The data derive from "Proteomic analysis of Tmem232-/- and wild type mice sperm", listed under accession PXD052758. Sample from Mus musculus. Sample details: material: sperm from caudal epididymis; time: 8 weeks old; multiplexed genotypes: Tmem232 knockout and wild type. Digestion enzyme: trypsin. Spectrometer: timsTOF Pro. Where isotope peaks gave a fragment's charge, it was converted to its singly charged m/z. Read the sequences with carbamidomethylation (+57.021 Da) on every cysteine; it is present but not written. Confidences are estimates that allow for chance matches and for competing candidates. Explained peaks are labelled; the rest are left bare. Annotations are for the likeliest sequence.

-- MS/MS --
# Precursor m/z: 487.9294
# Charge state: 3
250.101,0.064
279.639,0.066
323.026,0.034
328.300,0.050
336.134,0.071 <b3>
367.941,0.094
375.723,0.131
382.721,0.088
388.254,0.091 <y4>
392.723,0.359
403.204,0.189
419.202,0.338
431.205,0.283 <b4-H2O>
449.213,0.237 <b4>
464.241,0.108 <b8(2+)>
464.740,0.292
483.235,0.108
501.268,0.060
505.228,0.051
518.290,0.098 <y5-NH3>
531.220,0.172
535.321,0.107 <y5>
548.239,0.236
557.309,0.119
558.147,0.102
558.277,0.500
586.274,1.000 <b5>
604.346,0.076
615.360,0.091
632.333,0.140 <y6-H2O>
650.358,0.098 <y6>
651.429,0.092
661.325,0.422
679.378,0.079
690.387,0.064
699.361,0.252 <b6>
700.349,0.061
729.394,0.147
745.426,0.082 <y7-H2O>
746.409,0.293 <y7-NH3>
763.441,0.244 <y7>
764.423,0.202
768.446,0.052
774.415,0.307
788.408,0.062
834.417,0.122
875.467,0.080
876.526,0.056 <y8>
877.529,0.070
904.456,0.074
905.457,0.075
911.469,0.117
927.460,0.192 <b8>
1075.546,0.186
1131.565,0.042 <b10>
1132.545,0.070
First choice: (pyro)-QHSIHIIDFGLAK
Match confidence: very strong
Close rivals: nothing close
PTMs: cyclisation to pyroglutamate on the N-terminus
Chemical formula: C68H104N18O18
Theoretical neutral mass: 1460.7776 Da
Precursor mass error: -7.7 ppm
Source protein: Casein kinase I isoform gamma-2 (Csnk1g2, Q8BVP5)
Protein positions: 181-193
Taxon: Mus musculus
Residues whose order the peaks leave open: Q1-S3, L11-K13